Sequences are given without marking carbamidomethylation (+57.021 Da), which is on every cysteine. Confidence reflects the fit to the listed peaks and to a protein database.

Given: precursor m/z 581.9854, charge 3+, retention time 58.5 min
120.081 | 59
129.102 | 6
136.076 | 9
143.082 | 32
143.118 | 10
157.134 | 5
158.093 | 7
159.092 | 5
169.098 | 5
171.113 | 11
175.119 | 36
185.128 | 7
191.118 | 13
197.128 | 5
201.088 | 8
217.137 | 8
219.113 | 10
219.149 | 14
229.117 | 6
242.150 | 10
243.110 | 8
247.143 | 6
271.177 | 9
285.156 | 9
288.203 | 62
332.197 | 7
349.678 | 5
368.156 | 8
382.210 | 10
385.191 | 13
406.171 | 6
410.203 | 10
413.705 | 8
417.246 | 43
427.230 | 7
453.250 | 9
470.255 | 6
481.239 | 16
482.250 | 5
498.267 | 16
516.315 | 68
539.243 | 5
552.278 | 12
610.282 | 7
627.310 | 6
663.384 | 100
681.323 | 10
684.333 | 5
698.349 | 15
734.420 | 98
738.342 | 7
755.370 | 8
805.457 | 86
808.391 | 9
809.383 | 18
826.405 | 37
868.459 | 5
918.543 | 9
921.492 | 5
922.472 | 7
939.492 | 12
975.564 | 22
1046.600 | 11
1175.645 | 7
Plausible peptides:
  AAAGNLAEAGLAAFVEIR - almost certain, 99%
PTMs: none
Calculated monoisotopic mass: 1742.9315 Da
Precursor mass error: +1.6 ppm
Matched intensity: 85%
Cleavages seen: 13 of 17
Residues whose order the peaks leave open: A3-L6
Identified fragments:
| m/z | ion |
|---|---|
| 120.081 | immonium F |
| 143.082 | b2+ |
| 143.118 | internal-GL-CO |
| 157.134 | internal-LA-CO |
| 158.093 | y1-NH3+ |
| 171.113 | internal-GL |
| 175.119 | y1+ |
| 185.128 | internal-LA |
| 191.118 | internal-AF-CO |
| 201.088 | internal-AE |
| 219.113 | internal-AF |
| 219.149 | internal-FV-CO |
| 229.117 | internal-VE |
| 242.150 | internal-AGL |
| 243.110 | internal-AGN |
| 247.143 | internal-FV |
| 271.177 | y2-NH3+ |
| 285.156 | internal-GNL |
| 288.203 | y2+ |
| 332.197 | y5++ |
| 368.156 | b5-NH3+ |
| 417.246 | y3+ |
| 481.239 | b6-NH3+ |
| 498.267 | b6+ |
| 516.315 | y4+ |
| 552.278 | b7-NH3+ |
| 663.384 | y5+ |
| 681.323 | b8-NH3+ |
| 698.349 | b8+ |
| 734.420 | y6+ |
| 805.457 | y7+ |
| 808.391 | b10-H2O+ |
| 809.383 | b10-NH3+ |
| 826.405 | b10+ |
| 918.543 | y8+ |
| 922.472 | b11-NH3+ |
| 939.492 | b11+ |
| 975.564 | y9+ |
| 1046.600 | y10+ |
| 1175.645 | y11+ |

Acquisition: Sampled organism(s): Frankia alni ACN14a. Enzyme used for proteolysis: trypsin. MS used: Q Exactive.